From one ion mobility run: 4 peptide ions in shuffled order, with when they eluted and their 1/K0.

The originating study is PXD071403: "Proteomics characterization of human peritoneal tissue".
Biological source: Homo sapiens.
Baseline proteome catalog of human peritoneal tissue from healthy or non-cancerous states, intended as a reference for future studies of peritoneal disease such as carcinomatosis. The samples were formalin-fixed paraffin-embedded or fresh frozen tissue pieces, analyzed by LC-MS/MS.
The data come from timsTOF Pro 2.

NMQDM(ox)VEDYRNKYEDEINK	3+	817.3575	22.5	0.931
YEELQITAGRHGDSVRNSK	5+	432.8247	9.3	0.742
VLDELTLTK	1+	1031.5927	20.3	1.357
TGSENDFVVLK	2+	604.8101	19.6	0.864